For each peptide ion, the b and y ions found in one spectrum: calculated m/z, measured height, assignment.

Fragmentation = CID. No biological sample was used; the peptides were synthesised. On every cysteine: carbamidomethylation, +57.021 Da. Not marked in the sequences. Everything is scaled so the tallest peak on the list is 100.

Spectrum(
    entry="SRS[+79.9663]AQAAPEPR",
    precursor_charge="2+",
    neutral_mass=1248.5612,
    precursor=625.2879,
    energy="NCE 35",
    mzs=[175.1190,244.1404,272.1717,305.6209,341.1394,376.6580,384.7036,401.2143,411.1388,420.2221,425.1844,482.1759,489.7057,498.2671,503.7213,538.2321,569.3042,581.7719,610.2345,640.3413,681.2716,752.3087,768.3999,839.4370,849.3615,978.4041,1006.4354,1075.4568],
    intensities=[2,15,91,2,1,1,1,8,12,2,3,4,5,100,2,3,79,4,49,30,36,80,18,29,5,53,15,8],
    label=["y1","b2","y2","b5++","b6++","b7++","y7++","y3","b3","y8++","b8++","b4","b9++","y4","y9++","b10++","y5","y10++","b5","y6","b6","b7","y7","y8","b8","b9","y9","b10"]
)

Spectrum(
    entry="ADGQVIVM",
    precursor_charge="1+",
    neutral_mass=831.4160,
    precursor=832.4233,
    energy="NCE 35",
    mzs=[372.1514,461.2792,471.2198,584.3038,683.3723],
    intensities=[4,2,19,60,100],
    label=["b4","y4","b5","b6","b7"]
)

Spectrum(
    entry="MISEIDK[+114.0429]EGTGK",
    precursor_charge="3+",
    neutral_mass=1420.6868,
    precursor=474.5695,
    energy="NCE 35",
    mzs=[245.1318,362.2034,367.1956,424.7090,481.2511,491.2460,545.7724,589.2884,638.2979,645.8304,689.3174,733.3839,848.4108],
    intensities=[7,3,5,2,5,3,1,100,1,20,1,1,2],
    label=["b2","y4","y6++","y7++","y8++","y5","y9++","y10++","b11++","y11++","b6","y6","y7"]
)

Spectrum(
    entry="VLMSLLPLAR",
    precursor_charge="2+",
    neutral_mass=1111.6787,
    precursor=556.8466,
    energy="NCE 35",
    mzs=[175.1190,213.1598,246.1561,341.7342,344.2002,359.2401,431.2323,450.7704,456.2929,507.3124,544.3163,569.3770,657.4004,682.4610,769.4930,900.5335,938.5743],
    intensities=[1,17,1,1,8,1,9,24,100,2,50,88,62,17,34,48,2],
    label=["y1","b2","y2","y6++","b3","y3","b4","y8++","y4","y9++","b5","y5","b6","y6","y7","y8","b9"]
)

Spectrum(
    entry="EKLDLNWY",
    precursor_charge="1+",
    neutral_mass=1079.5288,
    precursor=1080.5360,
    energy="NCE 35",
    mzs=[368.1605,371.2289,482.2034,486.2558,595.2875,599.3399,710.3144,713.3828,823.3985,899.4622,951.4935],
    intensities=[3,8,3,14,9,26,3,27,9,100,12],
    label=["y2","b3","y3","b4","y4","b5","y5","b6","y6","b7","y7"]
)

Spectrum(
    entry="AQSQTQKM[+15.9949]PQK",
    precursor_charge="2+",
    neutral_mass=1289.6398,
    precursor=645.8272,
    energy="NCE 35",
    mzs=[200.1030,372.2242,502.7633,516.2413,519.2595,546.2793,572.7744,610.3086,772.3948,775.4131,876.4608,919.4302,1004.5193,1091.5514,1144.5415],
    intensities=[14,79,14,14,57,100,14,21,29,29,36,79,7,43,7],
    label=["b2","y3","y8++","b5","y4","y9++","b10++","y10++","b7","y6","y7","b8","y8","y9","b10"]
)

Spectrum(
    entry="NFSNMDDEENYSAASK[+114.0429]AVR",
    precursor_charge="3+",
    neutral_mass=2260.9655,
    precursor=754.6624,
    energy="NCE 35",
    mzs=[262.1186,274.1874,294.1848,337.7008,345.2245,349.1506,373.2194,408.7379,452.2540,463.1936,533.7856,587.3624,590.8071,594.2341,655.3284,674.3944,709.2610,719.8497,745.4315,777.3632,816.4686,824.2880,834.8766,900.3969,903.5007,953.3306,957.4183,959.3814,994.9000,1044.4342,1066.5640,1074.4685,1082.3732,1180.6069,1196.4160,1309.6495,1359.4794,1438.6921,1446.5115,1517.5486,1588.5857],
    intensities=[51,11,1,5,23,12,10,9,21,6,15,21,13,32,17,46,12,35,35,44,31,6,100,55,47,7,77,7,1,9,10,6,8,7,9,3,4,1,1,1,2],
    label=["b2","y2","y4++","y5++","y3","b3","y6++","y7++","y8++","b4","y9++","y4","y10++","b5","y11++","y5","b6","y12++","y6","y13++","y7","b7","y14++","y15++","y8","b8","y16++","b16++","b17++","b18++","y9","y18++","b9","y10","b10","y11","b11","y12","b12","b13","b14"]
)

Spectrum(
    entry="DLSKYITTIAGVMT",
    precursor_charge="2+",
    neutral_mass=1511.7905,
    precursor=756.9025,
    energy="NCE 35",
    mzs=[251.1060,407.1959,444.2453,478.2330,553.8082,582.3190,591.3171,599.3311,607.3086,631.8531,642.8470,692.3647,697.3734,699.3891,720.3926,793.4124,821.4404,906.4965,922.4880,1035.5721,1069.5598,1106.6093,1163.6306,1262.6991],
    intensities=[18,4,3,12,3,12,13,3,5,72,5,10,100,6,29,14,8,3,12,26,2,24,13,74],
    label=["y2","y4","b4","y5","b10++","b11++","y6","y11++","b5","b12++","y12++","y7","b13++","y13++","b6","y8","b7","y9","b8","b9","y10","b10","b11","b12"]
)